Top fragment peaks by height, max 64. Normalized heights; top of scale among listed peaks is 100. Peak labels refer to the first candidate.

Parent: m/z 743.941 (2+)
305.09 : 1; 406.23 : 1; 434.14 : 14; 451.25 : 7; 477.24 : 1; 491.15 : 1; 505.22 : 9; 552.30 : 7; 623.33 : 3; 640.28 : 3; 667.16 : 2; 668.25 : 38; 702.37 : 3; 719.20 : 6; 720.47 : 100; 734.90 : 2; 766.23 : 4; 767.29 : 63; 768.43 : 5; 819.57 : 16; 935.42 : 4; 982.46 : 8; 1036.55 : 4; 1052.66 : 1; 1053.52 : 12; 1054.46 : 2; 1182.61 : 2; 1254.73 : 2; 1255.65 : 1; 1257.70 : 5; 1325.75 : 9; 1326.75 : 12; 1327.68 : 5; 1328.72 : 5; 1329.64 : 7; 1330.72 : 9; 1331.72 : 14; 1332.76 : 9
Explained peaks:
406.23: a1
434.14: b1
451.25: y1
477.24: a2
505.22: b2
552.30: y2
623.33: y3
640.28: a3
668.25: b3
702.37: y4-H2O
720.47: y4
734.90: parent-H2O++
767.29: b4
768.43: b4 13C
819.57: y5
935.42: b6
982.46: y6
1053.52: y7
1054.46: y7 13C
Match: [iTRAQ8plex]-EAYVPATK[iTRAQ8plex] [firm]
Modified residues: an iTRAQ 8-plex tag on the N-terminus and an iTRAQ 8-plex tag on K8; Molecular formula: C54[13C]14H111N15[15N]2O19; Calculated monoisotopic mass: 1485.8653 Da; Intensity explained: 75%; Species: Saccharomyces cerevisiae; Precursor neutral mass: 1485.867 Da; Residues whose order the peaks leave open: none

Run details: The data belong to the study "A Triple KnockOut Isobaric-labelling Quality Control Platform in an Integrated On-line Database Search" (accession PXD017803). Taxon: Saccharomyces cerevisiae. Protease: trypsin. Fragmentation type: CID. Fragments were measured at unit resolution, so match them within 0.5 m/z.